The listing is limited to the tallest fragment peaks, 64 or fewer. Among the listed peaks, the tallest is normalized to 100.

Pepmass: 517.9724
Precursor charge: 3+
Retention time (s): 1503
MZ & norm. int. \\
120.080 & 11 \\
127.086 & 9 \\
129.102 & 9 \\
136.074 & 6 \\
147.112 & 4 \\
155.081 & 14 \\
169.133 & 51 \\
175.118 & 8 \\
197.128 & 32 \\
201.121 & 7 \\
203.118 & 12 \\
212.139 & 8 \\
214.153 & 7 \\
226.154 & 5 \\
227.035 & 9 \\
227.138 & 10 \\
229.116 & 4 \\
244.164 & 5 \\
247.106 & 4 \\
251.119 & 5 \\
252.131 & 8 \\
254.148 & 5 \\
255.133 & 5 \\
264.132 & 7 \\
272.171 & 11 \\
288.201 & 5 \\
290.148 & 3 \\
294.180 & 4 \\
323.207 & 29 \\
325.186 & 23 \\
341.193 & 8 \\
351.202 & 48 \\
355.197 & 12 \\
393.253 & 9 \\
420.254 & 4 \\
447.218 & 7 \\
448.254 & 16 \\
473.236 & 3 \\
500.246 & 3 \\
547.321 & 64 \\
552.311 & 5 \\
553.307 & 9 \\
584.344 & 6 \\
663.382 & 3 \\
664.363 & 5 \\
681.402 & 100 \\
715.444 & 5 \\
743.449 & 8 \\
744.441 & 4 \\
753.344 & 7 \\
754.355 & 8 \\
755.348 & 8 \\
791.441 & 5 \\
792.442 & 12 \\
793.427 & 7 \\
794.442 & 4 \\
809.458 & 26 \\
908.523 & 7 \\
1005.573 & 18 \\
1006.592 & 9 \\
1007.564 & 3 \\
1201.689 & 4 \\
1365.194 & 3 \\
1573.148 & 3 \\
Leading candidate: PGPVPVPVQPSRPPK [99%]
Elemental formula: C72H118N20O18
Theoretical neutral mass: 1550.8933 Da
Precursor mass error: +1.3 ppm
Matched intensity: 71%
Cleavages seen: 11 of 14
Residues whose order the peaks leave open: P1-G2, S11-P13
Explained peaks: y6 (681.40), b6 (547.32), internal-PV-CO (169.13), b4 (351.20), internal-PV (197.13), y3-H2O (323.21), y7 (809.46), internal-PVQ (325.19), y9 (1005.57), b5 (448.25), b2 (155.08), y7-NH3 (792.44), y2-NH3 (227.14), y1-H2O (129.10), a2 (127.09), internal-PSR (341.19), b3 (252.13), b8 (743.45), y8 (908.52), y5 (584.34), y6-NH3 (664.36), y7-H2O (791.44), a8 (715.44), y2 (244.16), internal-GPV (254.15), y2-H2O (226.15), internal-PVP (294.18), y1 (147.11), y11 (1201.69), y6-H2O (663.38)

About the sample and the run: Origin (species): Homo sapiens. Host proteins taking part in repair of hepatitis B virus relaxed circular DNA into cccDNA were sought with an in vitro repair system. Streptavidin beads carrying biotinylated HBV rcDNA, or beads without rcDNA as control, were incubated with HepG2-NTCP-K7 cell extract, and the bound proteins were identified by mass spectrometry. Recorded for this sample: strain: HepG2-NTCP-K7; material: cell extract; time: 5 min; extract: streptavidin bead pull-down, urea elution. Digestion enzyme: trypsin. Fragment spectra were generated by HCD and measured on Orbitrap Exploris 480.